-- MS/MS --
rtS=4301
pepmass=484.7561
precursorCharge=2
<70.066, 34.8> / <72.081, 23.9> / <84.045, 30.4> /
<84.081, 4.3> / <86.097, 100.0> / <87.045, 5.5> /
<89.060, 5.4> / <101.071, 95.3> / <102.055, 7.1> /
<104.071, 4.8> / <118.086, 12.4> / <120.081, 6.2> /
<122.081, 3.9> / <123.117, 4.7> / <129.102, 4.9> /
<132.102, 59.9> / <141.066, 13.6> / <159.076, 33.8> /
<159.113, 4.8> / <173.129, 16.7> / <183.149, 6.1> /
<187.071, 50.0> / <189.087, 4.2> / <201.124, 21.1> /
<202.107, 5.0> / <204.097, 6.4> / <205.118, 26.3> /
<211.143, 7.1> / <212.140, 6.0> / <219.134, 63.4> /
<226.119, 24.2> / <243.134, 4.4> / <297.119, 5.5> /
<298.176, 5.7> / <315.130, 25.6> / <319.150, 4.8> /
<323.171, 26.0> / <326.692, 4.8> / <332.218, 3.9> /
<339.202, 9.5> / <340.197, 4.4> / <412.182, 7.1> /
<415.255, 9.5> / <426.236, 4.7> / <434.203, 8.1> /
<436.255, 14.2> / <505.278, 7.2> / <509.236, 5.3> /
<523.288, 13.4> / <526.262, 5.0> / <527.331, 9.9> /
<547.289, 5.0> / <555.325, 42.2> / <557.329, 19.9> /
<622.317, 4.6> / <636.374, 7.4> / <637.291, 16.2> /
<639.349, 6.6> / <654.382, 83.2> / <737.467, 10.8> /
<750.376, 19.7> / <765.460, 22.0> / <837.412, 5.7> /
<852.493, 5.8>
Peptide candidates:
1. GEQPPQLSL, probability 99%
Mods: none | Formula: C42H69N11O15 | Bond coverage: 7 of 8 | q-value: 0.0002 | Protein: Phosphatidate phosphatase LPIN1 (LPIN1, Q14693) | Location: 582-590 | Taxon: Homo sapiens | Order not fixed by the main ion series: G1-E2
Explained peaks: 132.102 [y1], 219.134 [y2], 332.218 [y3], 557.329 [y5], 654.382 [y6], 187.071 [b2], 315.130 [b3], 412.182 [b4], 509.236 [b5], 637.291 [b6], 750.376 [b7], 837.412 [b8], 201.124 [y2-H2O], 636.374 [y6-H2O], 297.119 [b3-H2O], 159.076 [a2], 226.119 [int QP], 323.171 [int QPP], 339.202 [int PQL], 426.236 [int PQLS], 436.255 [int PPQL], 523.288 [int PPQLS], 70.066 [Imm-P], 84.045 [Imm-E-H2O], 86.097 [Imm-L/I], 101.071 [Imm-Q], 102.055 [Imm-E]

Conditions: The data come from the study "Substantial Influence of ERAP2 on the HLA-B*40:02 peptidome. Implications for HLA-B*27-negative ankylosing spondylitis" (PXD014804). The sample analysed here came from Homo sapiens. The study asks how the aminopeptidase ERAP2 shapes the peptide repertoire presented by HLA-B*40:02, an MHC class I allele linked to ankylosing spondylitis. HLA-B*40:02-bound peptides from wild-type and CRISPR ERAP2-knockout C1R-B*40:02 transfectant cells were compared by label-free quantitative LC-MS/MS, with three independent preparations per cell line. The experiment did not involve protease digestion of the sample. Spectra were recorded on Q Exactive using HCD fragmentation.